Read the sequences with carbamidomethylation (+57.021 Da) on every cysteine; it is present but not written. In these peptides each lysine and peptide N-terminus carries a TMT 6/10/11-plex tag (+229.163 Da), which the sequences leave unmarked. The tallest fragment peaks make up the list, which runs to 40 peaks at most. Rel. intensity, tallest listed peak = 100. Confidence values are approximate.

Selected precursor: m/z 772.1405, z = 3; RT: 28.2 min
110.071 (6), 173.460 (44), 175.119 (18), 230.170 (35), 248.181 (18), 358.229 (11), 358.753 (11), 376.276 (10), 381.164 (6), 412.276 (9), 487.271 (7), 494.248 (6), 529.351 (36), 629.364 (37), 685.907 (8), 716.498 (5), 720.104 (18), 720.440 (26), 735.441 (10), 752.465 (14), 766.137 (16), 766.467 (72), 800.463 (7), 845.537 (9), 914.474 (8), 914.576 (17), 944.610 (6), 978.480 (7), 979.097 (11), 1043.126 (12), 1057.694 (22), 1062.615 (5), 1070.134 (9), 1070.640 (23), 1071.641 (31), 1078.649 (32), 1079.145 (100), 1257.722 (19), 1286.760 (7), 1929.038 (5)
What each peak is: 175.119 = y(1), 716.498 = y(4), 358.753 = y(4)^2, 845.537 = y(5), 944.610 = y(6), 1057.694 = y(7), 529.351 = y(7)^2, 1286.760 = y(9), 914.576 = y(12)^2, 979.097 = y(13)^2, 358.229 = b(1), 487.271 = b(2), 1257.722 = b(7), 629.364 = b(7)^2, 685.907 = b(8)^2, 735.441 = b(9)^2, 766.137 = p-H2O^3, 766.467 = p-NH3^3, 230.170 = intact tag
Ranking:
#1 QEALKNDLVEALKR (99%)
Modified residues: only the fixed ones
Formula: C94[13C]12H183N24[15N]3O29
Precursor mass error: +0.3 ppm
Intensity explained: 47%
Bond coverage: 8 of 13
Organism: Homo sapiens
Order taken from the database: A3-K5, N6-D7, A11-K13

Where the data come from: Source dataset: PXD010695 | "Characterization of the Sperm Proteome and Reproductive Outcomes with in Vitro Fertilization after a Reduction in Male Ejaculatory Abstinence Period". The sample material stems from Homo sapiens. The sample: material: sperm from semen; clinical group: normal. The proteins were cleaved with trypsin. Instrument: Orbitrap Fusion (fragmentation by HCD).